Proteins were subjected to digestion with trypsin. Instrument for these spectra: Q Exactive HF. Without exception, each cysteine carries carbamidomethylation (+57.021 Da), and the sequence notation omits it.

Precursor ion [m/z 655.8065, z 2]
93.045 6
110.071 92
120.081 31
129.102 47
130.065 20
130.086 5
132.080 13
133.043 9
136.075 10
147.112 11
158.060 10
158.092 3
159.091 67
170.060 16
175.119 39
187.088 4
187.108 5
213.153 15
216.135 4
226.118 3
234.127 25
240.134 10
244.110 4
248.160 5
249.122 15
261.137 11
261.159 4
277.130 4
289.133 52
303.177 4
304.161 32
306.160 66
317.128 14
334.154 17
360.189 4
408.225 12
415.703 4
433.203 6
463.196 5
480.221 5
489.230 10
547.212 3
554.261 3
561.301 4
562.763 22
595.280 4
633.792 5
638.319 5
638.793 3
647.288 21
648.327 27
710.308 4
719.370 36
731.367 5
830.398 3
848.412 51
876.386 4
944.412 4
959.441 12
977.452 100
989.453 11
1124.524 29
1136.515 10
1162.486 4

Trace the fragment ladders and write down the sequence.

The precursor at m/z 655.8065 with charge 2+ has a neutral mass of 1309.598 Da.

y ladder from the C-terminus, baseline water + proton = 19.018:
y1 175.119: +156.101 = R
y2 304.161: +129.042 = E
y3 433.203: +129.042 = E
y4 561.301: +128.098 = K
y5 648.327: +87.026 = S
y6 719.370: +71.043 = A
y7 848.412: +129.042 = E
y8 977.452: +129.040 = E
y9 1124.524: +147.072 = F
Interval from the last y ion to the full peptide (MH+): 186.08 = W

Reading the b ions from the N-terminus, with a proton (1.007) as the start:
b2 334.154: +333.147 = maybe F + W; order not shown
b3 463.196: +129.042 = E

WFEEASKEER is the matched peptide, and its calculated mass is 1309.594 Da.

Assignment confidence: 99%
Peak annotations: y1 (175.119), y2 (304.161), y3 (433.203), y4 (561.301), y5 (648.327), y6 (719.370), y6++ (360.189), y7 (848.412), y8 (977.452), y8++ (489.230), y9 (1124.524), y9++ (562.763), b2 (334.154), b3 (463.196), y1-NH3 (158.092), y7-H2O (830.398), y7-H2O++ (415.703), y8-H2O (959.441), y8-H2O++ (480.221), a2 (306.160), parent-NH3++ (647.288), int. SK (216.135), imm F (120.081), imm W (159.091)